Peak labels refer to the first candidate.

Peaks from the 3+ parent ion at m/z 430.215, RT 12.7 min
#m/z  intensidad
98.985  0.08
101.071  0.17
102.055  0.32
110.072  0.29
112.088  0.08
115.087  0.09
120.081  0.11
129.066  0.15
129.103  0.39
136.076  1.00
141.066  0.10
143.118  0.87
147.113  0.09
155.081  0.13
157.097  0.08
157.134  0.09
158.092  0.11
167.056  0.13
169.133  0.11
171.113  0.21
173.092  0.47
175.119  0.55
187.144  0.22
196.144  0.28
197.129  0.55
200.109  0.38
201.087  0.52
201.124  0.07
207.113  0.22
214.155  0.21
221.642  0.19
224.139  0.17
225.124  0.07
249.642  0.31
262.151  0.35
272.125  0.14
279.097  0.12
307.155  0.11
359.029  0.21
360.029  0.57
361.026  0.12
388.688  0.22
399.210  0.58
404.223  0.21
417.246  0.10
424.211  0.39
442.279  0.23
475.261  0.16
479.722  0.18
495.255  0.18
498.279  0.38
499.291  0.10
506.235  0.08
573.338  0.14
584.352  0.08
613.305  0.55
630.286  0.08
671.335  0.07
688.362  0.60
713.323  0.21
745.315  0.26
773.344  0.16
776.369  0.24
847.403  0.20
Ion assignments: 175.119 [y1], 262.151 [y2], 399.210 [y3], 200.109 [y3^2], 498.279 [y4], 249.642 [y4^2], 613.305 [y5], 307.155 [y5^2], 776.369 [y6], 388.688 [y6^2], 847.403 [y7], 424.211 [y7^2], 158.092 [y1-17], 479.722 [y8-18^2], 224.139 [b2-18], 225.124 [b2-17], 495.255 [b5-18], 773.344 [b7-18], 101.071 [a1], 214.155 [a2], 173.092 [internal AE-28], 201.087 [internal AE], 272.125 [internal AEA], 279.097 [internal YD], 102.055 [E immonium], 110.072 [H immonium], 112.088 [R-17 immonium], 136.076 [Y immonium]
Sequence: QLAEAYDVHSR (almost certain)
Formula: C55H85N17O19 | Theoretical neutral mass: 1287.6208 Da | Intensity explained: 53% | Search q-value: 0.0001 | Protein: Cytochrome c (MXAN_6078, Q1CZG0) | Position in protein: 202-212

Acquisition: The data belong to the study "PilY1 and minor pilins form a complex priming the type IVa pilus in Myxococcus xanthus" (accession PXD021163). Taxon: Myxococcus xanthus DK 1622. Sample details: strain: DK1622 derivative. The digest was prepared with trypsin. Instrument = Q Exactive.